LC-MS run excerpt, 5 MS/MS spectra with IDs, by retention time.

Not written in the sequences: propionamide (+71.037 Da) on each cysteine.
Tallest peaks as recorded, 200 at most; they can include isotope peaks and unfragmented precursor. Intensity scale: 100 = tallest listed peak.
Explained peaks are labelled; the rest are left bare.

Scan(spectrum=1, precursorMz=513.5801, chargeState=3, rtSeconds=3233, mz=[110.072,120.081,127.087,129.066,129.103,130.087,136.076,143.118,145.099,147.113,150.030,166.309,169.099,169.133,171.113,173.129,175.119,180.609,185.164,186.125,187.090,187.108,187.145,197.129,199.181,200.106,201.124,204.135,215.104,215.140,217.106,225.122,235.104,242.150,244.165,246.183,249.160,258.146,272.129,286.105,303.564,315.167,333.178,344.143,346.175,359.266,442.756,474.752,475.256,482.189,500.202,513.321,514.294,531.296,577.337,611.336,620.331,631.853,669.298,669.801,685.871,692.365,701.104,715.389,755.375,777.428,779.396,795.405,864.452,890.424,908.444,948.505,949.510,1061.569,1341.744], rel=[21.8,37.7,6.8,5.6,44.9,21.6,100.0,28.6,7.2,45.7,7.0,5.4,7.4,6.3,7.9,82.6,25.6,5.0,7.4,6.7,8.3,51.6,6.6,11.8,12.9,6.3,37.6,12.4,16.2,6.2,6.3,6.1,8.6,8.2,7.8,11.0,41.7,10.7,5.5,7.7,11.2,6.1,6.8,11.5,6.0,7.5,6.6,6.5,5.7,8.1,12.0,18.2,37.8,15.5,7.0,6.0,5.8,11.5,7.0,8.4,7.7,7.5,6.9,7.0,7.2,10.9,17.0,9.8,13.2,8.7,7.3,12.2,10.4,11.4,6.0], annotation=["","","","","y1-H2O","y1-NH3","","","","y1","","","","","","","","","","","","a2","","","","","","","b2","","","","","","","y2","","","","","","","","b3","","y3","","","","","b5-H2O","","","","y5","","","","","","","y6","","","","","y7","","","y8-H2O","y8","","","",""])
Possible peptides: {"DVESSIESDM(ox)ALVK": "99%"}
PTMs: oxidation on M10
Calculated monoisotopic mass: 1537.7182 Da
Bond coverage: 9 of 13
Protein's organism: Bos taurus
Precursor neutral mass: 1537.718 Da

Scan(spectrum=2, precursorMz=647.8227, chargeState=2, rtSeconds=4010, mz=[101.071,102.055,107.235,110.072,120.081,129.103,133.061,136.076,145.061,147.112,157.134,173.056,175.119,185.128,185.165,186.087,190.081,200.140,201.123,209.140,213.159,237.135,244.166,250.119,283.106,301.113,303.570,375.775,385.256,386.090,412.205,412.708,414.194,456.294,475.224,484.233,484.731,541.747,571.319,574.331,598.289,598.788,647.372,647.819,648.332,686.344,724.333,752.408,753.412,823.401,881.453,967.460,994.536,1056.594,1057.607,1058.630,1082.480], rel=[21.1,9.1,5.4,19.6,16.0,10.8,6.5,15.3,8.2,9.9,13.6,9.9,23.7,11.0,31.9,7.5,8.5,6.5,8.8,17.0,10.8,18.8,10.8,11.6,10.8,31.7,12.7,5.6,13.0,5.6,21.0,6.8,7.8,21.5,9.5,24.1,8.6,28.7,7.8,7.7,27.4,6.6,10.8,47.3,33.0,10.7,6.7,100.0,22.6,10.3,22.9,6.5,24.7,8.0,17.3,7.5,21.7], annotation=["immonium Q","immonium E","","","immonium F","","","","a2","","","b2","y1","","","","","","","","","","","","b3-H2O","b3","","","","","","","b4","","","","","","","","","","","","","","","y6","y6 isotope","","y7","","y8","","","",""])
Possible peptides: {"DGQLEPSFVFR": "99%"}
PTMs: none
Calculated monoisotopic mass: 1293.6354 Da
Bond coverage: 5 of 10
Protein's organism: Bos taurus
Precursor neutral mass: 1293.631 Da

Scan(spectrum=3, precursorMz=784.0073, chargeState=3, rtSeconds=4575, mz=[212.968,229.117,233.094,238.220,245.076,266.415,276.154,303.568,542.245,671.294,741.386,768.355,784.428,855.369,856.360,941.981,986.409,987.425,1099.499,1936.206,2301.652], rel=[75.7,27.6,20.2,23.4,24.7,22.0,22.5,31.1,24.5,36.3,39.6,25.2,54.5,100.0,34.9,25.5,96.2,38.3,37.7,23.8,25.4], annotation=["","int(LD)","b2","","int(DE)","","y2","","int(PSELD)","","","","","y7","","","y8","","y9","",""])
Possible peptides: {"MTFSNPSELDELMSEEAYEK": "90%"}
PTMs: none
Calculated monoisotopic mass: 2349.0028 Da
Bond coverage: 5 of 19
Precursor neutral mass: 2349.000 Da

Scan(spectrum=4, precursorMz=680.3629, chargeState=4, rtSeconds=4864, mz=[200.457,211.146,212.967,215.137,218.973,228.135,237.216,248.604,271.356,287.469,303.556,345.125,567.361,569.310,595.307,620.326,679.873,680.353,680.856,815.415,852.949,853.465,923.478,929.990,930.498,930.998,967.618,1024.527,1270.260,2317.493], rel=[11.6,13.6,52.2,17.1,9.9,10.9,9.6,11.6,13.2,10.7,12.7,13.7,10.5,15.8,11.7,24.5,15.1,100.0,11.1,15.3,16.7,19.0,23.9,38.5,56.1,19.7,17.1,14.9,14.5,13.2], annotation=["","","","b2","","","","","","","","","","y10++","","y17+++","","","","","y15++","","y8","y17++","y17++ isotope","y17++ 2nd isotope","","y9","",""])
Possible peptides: {"LTLVCSTAPGPLELDLTGDLESFKK": "90%"}
PTMs: only the fixed ones
Calculated monoisotopic mass: 2717.4197 Da
Bond coverage: 6 of 24
Protein's organism: Bos taurus
Precursor neutral mass: 2717.422 Da

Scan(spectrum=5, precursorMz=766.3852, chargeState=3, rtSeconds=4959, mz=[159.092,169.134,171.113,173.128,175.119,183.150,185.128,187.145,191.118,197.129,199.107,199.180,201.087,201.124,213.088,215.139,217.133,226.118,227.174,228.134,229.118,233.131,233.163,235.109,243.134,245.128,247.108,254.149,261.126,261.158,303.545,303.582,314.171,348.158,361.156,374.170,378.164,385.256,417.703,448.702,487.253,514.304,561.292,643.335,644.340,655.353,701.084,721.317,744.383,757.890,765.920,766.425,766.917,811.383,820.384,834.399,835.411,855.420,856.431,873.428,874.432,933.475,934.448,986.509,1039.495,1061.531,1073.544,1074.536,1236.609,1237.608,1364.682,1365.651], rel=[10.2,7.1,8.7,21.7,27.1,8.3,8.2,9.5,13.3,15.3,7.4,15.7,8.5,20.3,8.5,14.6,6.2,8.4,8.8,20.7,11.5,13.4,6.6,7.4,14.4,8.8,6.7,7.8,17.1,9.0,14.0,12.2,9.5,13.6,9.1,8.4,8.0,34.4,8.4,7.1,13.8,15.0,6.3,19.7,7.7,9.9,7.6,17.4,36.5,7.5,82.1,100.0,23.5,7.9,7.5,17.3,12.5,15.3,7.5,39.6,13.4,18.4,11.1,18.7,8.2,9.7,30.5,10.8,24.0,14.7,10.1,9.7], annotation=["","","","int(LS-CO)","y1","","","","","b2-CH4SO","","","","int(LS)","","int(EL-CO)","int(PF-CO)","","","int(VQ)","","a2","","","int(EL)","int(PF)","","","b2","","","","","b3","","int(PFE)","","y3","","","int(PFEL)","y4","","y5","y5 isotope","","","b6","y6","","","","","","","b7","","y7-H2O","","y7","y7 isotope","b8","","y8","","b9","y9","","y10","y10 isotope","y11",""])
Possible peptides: {"M(ox)LSPFELVQYSLETEEPLR": "99%"}
PTMs: oxidation on M1
Calculated monoisotopic mass: 2296.1297 Da
Bond coverage: 14 of 18
Protein's organism: Bos taurus
Precursor neutral mass: 2296.134 Da

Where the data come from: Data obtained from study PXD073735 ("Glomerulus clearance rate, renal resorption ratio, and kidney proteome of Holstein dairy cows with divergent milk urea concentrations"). This one is from Bos taurus. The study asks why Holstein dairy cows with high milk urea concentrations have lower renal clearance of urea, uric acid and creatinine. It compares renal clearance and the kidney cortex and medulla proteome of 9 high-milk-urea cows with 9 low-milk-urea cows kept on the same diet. Recorded for this sample: strain: German Holstein; material: kidney cortex and medulla; medium: total mixed ration, 15% crude protein. Digestion enzyme: trypsin. The peptides were measured on Q Exactive HF.